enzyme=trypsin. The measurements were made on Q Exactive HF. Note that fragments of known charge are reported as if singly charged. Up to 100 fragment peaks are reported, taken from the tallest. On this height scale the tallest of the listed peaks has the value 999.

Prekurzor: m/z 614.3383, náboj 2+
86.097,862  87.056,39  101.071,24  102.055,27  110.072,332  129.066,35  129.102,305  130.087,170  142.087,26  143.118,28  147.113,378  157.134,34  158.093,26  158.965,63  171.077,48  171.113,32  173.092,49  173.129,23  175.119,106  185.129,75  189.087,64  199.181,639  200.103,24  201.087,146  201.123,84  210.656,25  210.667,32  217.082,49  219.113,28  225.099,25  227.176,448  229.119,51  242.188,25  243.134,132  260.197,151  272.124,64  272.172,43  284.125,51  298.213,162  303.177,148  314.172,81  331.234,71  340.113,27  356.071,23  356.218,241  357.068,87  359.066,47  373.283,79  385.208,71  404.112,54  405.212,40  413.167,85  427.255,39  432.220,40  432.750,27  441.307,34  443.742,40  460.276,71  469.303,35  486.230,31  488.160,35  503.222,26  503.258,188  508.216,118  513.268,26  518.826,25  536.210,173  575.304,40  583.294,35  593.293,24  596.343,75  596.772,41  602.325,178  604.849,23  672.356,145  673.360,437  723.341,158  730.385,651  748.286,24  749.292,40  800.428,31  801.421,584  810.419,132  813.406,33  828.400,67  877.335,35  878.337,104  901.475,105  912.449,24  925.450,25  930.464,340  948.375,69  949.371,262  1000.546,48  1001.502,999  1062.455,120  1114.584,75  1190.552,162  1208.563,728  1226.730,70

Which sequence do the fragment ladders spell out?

The precursor has m/z 614.3383 and charge 2+, which gives a neutral mass of 1226.662 Da.

Stepping through the y ions from the C-terminus, beginning from water plus a proton (19.018):
y1 175.119: +156.101 = R
y2 303.177: +128.058 = Q
y3 432.220: +129.043 = E
y4 503.258: +71.038 = A
y5 602.325: +99.067 = V
y6 673.360: +71.035 = A
y7 730.385: +57.025 = G
y8 801.421: +71.036 = A
y9 930.464: +129.043 = E
y10 1001.502: +71.038 = A
y11 1114.584: +113.082 = L/I
Going from the last y ion to the whole peptide (MH+): 113.09 = L/I

The b ions, taken from the N-terminus, build up from a proton (1.007):
b2 227.176: +226.169 = possibly L/I + L/I
b3 298.213: +71.037 = A
b4 427.255: +129.042 = E

The peptide in the match is ILAEAGAVAEQR, at 1226.662 Da by calculation. Caveat: nothing in these steps tells L from I.

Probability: 99%
Fragment annotation:
immonium L/I 86.097
immonium Q 101.071
immonium E 102.055
int. AG 129.066
int. AV-CO 143.118
int. LA-CO 157.134
y1-NH3 158.093
int. AV 171.113
int. AE-CO 173.092
y1 175.119
int. LA 185.129
a2 199.181
int. AGA 200.103
int. AE 201.087
b2 227.176
int. AEA 272.124
b3 298.213
y2 303.177
int. LAE 314.172
int. LAEA 385.208
b4 427.255
y3 432.220
y4-NH3 486.230
y4 503.258
y5 602.325
y6 673.360
y7 730.385
y8 801.421
y9-H2O 912.449
y9 930.464
y10 1001.502
y11 1114.584